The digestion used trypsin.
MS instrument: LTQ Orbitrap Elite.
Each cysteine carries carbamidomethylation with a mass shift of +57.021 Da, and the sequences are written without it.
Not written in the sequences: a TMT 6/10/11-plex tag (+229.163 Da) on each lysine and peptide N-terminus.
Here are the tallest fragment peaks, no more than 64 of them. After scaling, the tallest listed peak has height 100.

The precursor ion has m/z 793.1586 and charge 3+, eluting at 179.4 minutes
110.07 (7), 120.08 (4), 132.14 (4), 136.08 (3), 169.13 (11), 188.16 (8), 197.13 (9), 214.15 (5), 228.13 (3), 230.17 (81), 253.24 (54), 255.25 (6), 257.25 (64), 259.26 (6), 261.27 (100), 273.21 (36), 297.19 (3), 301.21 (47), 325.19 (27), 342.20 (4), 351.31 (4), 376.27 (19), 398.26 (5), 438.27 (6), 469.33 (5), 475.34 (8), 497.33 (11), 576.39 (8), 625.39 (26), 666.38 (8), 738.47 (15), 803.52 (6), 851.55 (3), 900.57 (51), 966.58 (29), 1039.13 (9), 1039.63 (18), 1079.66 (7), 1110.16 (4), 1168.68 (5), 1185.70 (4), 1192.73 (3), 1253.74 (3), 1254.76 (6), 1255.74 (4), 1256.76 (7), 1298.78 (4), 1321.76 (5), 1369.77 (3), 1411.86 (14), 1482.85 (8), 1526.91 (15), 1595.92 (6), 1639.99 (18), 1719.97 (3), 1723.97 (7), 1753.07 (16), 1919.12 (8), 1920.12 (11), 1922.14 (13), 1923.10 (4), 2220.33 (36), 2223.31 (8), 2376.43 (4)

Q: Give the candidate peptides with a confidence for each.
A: APVQIIDIIERPGGLTVK, confident

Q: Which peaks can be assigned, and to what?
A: 169.13: PV-CO internal, 197.13: PV internal, 228.13: VQ internal, 230.17: cleaved tag, 273.21: a1, 301.21: b1, 325.19: PVQ internal, 342.20: IID internal, 376.27: y1, 398.26: b2, 438.27: PVQI internal, 469.33: a3, 475.34: y2, 497.33: b3, 576.39: y3, 625.39: b4, 666.38: PVQIID internal, 738.47: b5, 803.52: y6, 851.55: b6, 900.57: y7, 966.58: b7, 1039.13: y17^2, 1039.63: y8-NH3, 1079.66: b8, 1168.68: y9-NH3, 1526.91: y12, 1639.99: y13, 1753.07: y14

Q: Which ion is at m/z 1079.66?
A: m/z 1079.66 is labelled b8, which refers to the first 8 residues (APVQIIDI), charge 1+.

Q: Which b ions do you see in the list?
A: b1, b2, b3, b4, b5, b6, b7 and b8.

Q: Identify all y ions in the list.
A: y1, y2, y3, y6, y7, y12, y13, y14 and y17.

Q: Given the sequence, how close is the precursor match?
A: m/z (calc) = 793.1576; error = +1.2 ppm.